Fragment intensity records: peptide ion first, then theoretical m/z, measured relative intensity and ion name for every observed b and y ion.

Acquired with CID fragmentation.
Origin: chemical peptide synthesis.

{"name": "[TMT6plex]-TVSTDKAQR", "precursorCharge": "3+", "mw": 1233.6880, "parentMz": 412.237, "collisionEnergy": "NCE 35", "ms2": [[175.119, 3, "y1"], [251.658, 4, "y4²⁺"], [303.178, 3, "y2"], [309.172, 1, "y5²⁺"], [359.696, 1, "y6²⁺"], [374.215, 10, "y3"], [403.212, 6, "y7²⁺"], [430.286, 2, "b2"], [431.248, 2, "b6²⁺"], [502.310, 2, "y4"], [517.318, 100, "b3"], [530.795, 3, "b8²⁺"], [618.366, 2, "b4"], [733.393, 3, "b5"]]}

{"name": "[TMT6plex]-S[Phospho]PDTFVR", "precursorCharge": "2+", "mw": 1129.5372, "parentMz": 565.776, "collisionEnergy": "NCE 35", "ms2": [[175.119, 8, "y1"], [274.187, 3, "y2"], [397.169, 67, "b1"], [421.256, 11, "y3"], [494.221, 4, "b2"], [522.303, 100, "y4"], [609.248, 69, "b3"], [637.330, 1, "y5"], [710.296, 2, "b4"], [734.383, 100, "y6"], [857.364, 5, "b5"], [956.433, 13, "b6"]]}

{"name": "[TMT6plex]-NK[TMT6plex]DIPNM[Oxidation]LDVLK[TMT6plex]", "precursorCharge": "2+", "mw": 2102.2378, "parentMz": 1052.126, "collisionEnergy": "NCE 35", "ms2": [[376.276, 12, "y1"], [489.360, 12, "y2"], [588.428, 24, "y3"], [758.416, 100, "b9²⁺"], [816.498, 71, "b3"], [929.582, 29, "b4"], [1174.670, 18, "y8"], [1287.754, 18, "y9"], [1515.824, 12, "b9"]]}

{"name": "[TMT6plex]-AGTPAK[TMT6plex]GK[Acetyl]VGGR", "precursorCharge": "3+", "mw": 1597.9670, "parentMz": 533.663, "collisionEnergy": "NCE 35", "ms2": [[175.119, 11, "y1"], [232.140, 2, "y2"], [279.672, 2, "y5²⁺"], [289.162, 10, "y3"], [301.207, 16, "b1"], [308.182, 3, "y6²⁺"], [358.229, 13, "b2"], [388.230, 11, "y4"], [459.276, 36, "b3"], [486.811, 10, "y7²⁺"], [492.816, 52, "b6²⁺"], [521.326, 28, "b7²⁺"], [522.330, 41, "y8²⁺"], [556.329, 3, "b4"], [558.336, 10, "y5"], [570.856, 39, "y9²⁺"], [606.379, 91, "b8²⁺"], [615.357, 19, "y6"], [621.380, 15, "y10²⁺"], [627.366, 11, "b5"], [649.891, 70, "y11²⁺"], [655.913, 90, "b9²⁺"], [684.424, 36, "b10²⁺"], [712.935, 100, "b11²⁺"], [972.615, 1, "y7"], [984.624, 5, "b6"], [1140.705, 2, "y9"]]}

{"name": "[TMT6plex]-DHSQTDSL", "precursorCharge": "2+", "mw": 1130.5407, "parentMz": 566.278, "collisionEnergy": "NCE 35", "ms2": [[219.134, 4, "y2"], [334.161, 1, "y3"], [345.197, 3, "b1"], [349.177, 8, "b4²⁺"], [399.701, 14, "b5²⁺"], [435.209, 8, "y4"], [457.214, 100, "b6²⁺"], [482.256, 15, "b2"], [500.730, 60, "b7²⁺"], [650.299, 2, "y6"], [697.347, 19, "b4"], [798.394, 5, "b5"], [913.421, 5, "b6"]]}

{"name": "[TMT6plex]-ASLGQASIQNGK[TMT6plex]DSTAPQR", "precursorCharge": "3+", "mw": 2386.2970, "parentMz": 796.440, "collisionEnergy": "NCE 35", "ms2": [[301.207, 8, "b1"], [388.239, 10, "b2"], [400.230, 14, "y3"], [471.267, 7, "y4"], [501.323, 12, "b3"], [558.345, 8, "b4"], [566.320, 3, "y8²⁺"], [572.315, 4, "y5"], [594.830, 9, "y9²⁺"], [651.852, 6, "y10²⁺"], [659.347, 97, "y6"], [686.403, 14, "b5"], [715.881, 12, "y11²⁺"], [757.441, 15, "b6"], [772.423, 15, "y12²⁺"], [774.374, 22, "y7"], [807.472, 6, "b12²⁺"], [815.939, 16, "y13²⁺"], [844.473, 11, "b7"], [851.458, 9, "y14²⁺"], [864.986, 100, "b13²⁺"], [908.502, 7, "b14²⁺"], [915.487, 3, "y15²⁺"], [943.998, 27, "y16²⁺"], [957.557, 8, "b8"], [959.026, 23, "b15²⁺"], [994.544, 40, "b16²⁺"], [1000.540, 13, "y17²⁺"], [1043.071, 4, "b17²⁺"], [1044.056, 37, "y18²⁺"], [1085.615, 7, "b9"], [1107.100, 35, "b18²⁺"], [1131.632, 3, "y8"], [1188.653, 3, "y9"], [1199.658, 6, "b10"], [1256.680, 2, "b11"], [1302.696, 6, "y10"], [1430.755, 2, "y11"], [1630.871, 2, "y13"]]}

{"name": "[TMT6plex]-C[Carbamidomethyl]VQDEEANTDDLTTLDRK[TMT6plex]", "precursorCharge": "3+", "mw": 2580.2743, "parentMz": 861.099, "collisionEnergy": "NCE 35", "ms2": [[266.692, 25, "y2²⁺"], [324.206, 1, "y3²⁺"], [376.276, 13, "y1"], [380.748, 2, "y4²⁺"], [390.201, 18, "b1"], [431.271, 3, "y5²⁺"], [481.795, 5, "y6²⁺"], [489.269, 13, "b2"], [532.377, 20, "y2"], [538.337, 100, "y7²⁺"], [595.851, 43, "y8²⁺"], [617.328, 15, "b3"], [647.404, 5, "y3"], [653.364, 3, "y9²⁺"], [703.888, 12, "y10²⁺"], [732.355, 66, "b4"], [760.488, 9, "y4"], [796.428, 35, "y12²⁺"], [925.471, 60, "y14²⁺"], [962.583, 12, "y6"], [982.984, 12, "y15²⁺"], [990.440, 25, "b6"], [1047.013, 10, "y16²⁺"], [1061.477, 16, "b7"], [1075.667, 7, "y7"], [1096.548, 23, "y17²⁺"], [1103.510, 9, "b17²⁺"], [1175.520, 9, "b8"], [1190.694, 8, "y8"], [1276.568, 2, "b9"], [1305.721, 3, "y9"], [1391.595, 20, "b10"], [1406.769, 3, "y10"], [1506.622, 20, "b11"], [1520.812, 2, "y11"], [1591.849, 1, "y12"], [1619.706, 2, "b12"], [1720.753, 1, "b13"]]}

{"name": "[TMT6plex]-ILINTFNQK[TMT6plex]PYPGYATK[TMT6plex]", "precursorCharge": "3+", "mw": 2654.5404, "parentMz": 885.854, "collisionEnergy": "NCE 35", "ms2": [[343.254, 20, "b1"], [376.276, 14, "y1"], [433.253, 2, "y6²⁺"], [456.338, 14, "b2"], [477.323, 8, "y2"], [548.361, 5, "y3"], [563.311, 2, "y8²⁺"], [569.422, 24, "b3"], [683.465, 16, "b4"], [711.424, 11, "y4"], [741.940, 7, "y9²⁺"], [765.974, 100, "b9²⁺"], [768.445, 25, "y5"], [784.513, 9, "b5"], [805.969, 9, "y10²⁺"], [814.500, 7, "b10²⁺"], [862.990, 24, "y11²⁺"], [865.498, 77, "y6"], [896.032, 14, "b11²⁺"], [931.581, 7, "b6"], [936.525, 10, "y12²⁺"], [944.558, 3, "b12²⁺"], [973.069, 6, "b13²⁺"], [987.048, 14, "y13²⁺"], [1028.561, 6, "y7"], [1044.070, 18, "y14²⁺"], [1045.624, 11, "b7"], [1054.601, 3, "b14²⁺"], [1090.119, 1, "b15²⁺"], [1100.612, 22, "y15²⁺"], [1125.614, 70, "y8"], [1140.643, 10, "b16²⁺"], [1157.154, 33, "y16²⁺"], [1173.683, 10, "b8"], [1482.872, 4, "y9"], [1530.941, 2, "b9"]]}